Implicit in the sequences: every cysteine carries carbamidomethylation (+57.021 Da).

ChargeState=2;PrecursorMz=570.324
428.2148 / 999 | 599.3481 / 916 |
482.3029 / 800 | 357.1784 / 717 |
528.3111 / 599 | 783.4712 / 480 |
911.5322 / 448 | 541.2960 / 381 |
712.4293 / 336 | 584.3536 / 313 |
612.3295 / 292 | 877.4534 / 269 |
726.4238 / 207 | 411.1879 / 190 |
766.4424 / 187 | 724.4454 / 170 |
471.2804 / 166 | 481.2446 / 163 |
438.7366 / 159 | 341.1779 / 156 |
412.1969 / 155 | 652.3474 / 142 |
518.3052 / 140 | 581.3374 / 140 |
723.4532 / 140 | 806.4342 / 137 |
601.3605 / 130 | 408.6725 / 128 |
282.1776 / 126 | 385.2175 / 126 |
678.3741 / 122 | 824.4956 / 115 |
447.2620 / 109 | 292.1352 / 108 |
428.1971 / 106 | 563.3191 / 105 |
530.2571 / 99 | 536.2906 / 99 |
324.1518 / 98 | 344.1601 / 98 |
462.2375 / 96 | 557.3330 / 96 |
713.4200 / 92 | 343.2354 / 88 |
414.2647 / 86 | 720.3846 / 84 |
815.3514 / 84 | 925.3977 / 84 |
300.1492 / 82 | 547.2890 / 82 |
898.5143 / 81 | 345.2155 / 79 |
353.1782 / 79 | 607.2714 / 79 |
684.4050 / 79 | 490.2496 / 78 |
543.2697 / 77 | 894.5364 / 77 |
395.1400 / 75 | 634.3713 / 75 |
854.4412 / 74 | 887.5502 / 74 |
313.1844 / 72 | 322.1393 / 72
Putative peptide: DLQAIAGQKPV
Chance of being right: 99%
Calculated monoisotopic mass: 1138.6346 Da
Intensity explained: 47%
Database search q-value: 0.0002
Protein match: Large ribosomal subunit protein uL5 (rplE, B8H4E6)
Protein positions: 62-72
Observed mass: 1138.633 Da
Specificity: one end was not made by the enzyme
Matched peaks: [(343.2354, "y(3)"), (528.3111, "y(5)"), (599.3481, "y(6)"), (712.4293, "y(7)"), (783.4712, "y(8)"), (911.5322, "y(9)"), (357.1784, "b(3)"), (428.2148, "b(4)"), (541.2960, "b(5)"), (612.3295, "b(6)"), (766.4424, "y(8)-17"), (411.1879, "b(4)-17"), (313.1844, "int. LQA"), (385.2175, "int. AGQK")]

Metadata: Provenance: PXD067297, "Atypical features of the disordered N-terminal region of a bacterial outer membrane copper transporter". Organism of origin: Caulobacter vibrioides NA1000. Caulobacter vibrioides strains with mutated or truncated PcoB (outer membrane copper transporter) and PcoA were compared by proteomics of periplasmic/outer membrane fractions. The study asks how the PcoB N-terminal domain affects PcoA and PcoB abundance and stability. Periplasmic/OM extraction with Zwittergent, FASP digestion with trypsin or trypsin/Glu-C, nanoElute C18 column, timsTOF Pro PASEF, Mascot search. Sample conditions: strain: NA1000; medium: PYE. The proteins were cleaved with trypsin. Mass spectrometer: timsTOF Pro.